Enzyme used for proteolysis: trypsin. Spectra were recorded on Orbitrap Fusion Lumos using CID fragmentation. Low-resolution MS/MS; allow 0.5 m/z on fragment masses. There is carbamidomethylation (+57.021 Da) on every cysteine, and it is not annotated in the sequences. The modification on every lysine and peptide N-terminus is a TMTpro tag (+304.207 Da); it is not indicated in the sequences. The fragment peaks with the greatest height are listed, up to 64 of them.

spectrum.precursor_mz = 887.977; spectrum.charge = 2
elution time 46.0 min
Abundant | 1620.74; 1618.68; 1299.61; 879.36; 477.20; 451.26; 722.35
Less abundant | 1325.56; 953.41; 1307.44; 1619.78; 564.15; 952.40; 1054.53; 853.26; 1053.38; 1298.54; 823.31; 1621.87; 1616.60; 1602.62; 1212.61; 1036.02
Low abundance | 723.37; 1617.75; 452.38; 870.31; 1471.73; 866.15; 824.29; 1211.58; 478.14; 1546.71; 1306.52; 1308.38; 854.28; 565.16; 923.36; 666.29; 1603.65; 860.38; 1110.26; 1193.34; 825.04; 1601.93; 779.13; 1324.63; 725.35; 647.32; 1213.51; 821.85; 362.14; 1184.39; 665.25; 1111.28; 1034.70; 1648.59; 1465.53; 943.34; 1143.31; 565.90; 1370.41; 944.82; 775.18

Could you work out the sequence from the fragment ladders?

Precursor: m/z 887.977; charge: 2+; neutral mass: 1773.939 Da.

y series, C-terminal residue first, counted from water plus a proton (19.018):
y1 451.26: +432.24 = K(+304.21)
y3 665.25: +213.99 = maybe D + V, or L/I + T; order not shown
y4 722.35: +57.10 = G
y5 823.31: +100.96 = T
y? 1211.58: +388.27 = an open gap
y? 1298.54: +86.96 = S
From: last y ion; to: whole peptide (MH+); difference: 476.41 = maybe A + T, or D + G, after taking off the terminal +304.21; order not shown

b ladder as read from the N-terminus, with a proton (1.007) as the base:
b1 362.14: +361.13 = G with the terminal +304.21
b2 477.20: +115.06 = D
b3 564.15: +86.95 = S
b5 853.26: +289.11 = maybe C(+57.02) + E; order not shown
b6 952.40: +99.14 = V
b7 1053.38: +100.98 = T
b8 1110.26: +56.88 = G
b10 1324.63: +214.37 = maybe D + V, or L/I + T; order not shown
What remains between the final b ion and the whole peptide (MH+, less water)? 432.31 = K(+304.21)

Together the steps give GDS[289.11 Da]VTG[214.37 Da]K, with each open stretch written as its mass.

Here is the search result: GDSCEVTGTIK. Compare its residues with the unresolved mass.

289.11 = C[Carbamidomethyl]E (calculated 289.073)
214.37 = TI (calculated 214.132)
The peptide's calculated mass is 1773.943 Da.

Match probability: 0.99
Assignments: b(2) = 477.20, y(1) = 451.26, y(4) = 722.35, b(3) = 564.15, b(6) = 952.40, b(5) = 853.26, b(7) = 1053.38, y(9) = 1298.54, y(5) = 823.31, y(4) M+1 = 723.37, y(1) M+1 = 452.38, y(8) = 1211.58, b(2) M+1 = 478.14, b(10)-H2O = 1306.52, b(5) M+1 = 854.28, b(3) M+1 = 565.16, b(8) = 1110.26, b(9)-H2O = 1193.34, b(10) = 1324.63, y(3)-H2O = 647.32, b(1) = 362.14, y(3) = 665.25, b(8) M+1 = 1111.28